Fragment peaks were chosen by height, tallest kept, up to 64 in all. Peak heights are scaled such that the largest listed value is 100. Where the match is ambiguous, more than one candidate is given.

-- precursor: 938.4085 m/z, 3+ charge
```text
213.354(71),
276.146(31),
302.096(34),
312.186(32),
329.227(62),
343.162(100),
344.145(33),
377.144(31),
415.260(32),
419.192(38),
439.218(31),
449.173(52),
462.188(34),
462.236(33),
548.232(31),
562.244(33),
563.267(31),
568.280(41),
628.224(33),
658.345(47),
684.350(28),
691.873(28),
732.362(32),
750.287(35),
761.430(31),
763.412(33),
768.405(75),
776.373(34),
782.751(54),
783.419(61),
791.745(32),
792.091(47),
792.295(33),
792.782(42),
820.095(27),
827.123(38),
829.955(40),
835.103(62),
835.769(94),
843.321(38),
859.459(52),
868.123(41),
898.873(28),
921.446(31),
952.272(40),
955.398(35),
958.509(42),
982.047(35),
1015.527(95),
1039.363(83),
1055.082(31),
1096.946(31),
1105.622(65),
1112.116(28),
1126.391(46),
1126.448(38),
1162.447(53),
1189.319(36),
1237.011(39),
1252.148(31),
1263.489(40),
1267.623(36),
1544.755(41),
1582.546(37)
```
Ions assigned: 419.192 y3, 548.232 y4, 750.287 y6, 1039.363 y8, 1126.391 y9, 1582.546 y13, 898.873 y15(2+), 955.398 y16(2+), 343.162 b3, 1096.946 y19-H2O(2+), 439.218 b4-NH3
Sequence: DNLLFGDEIITN(+0.98)GFHSC(+57.02)ESDEEDR 70%; alternatively none of these 30%

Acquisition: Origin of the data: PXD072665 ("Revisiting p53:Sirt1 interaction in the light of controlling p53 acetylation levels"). Sample source (organism): Homo sapiens. Recorded for this sample: material: recombinant Sirt1; treatment: DSBU cross-linking; extract: AspN and trypsin digest. Digestion was done with trypsin.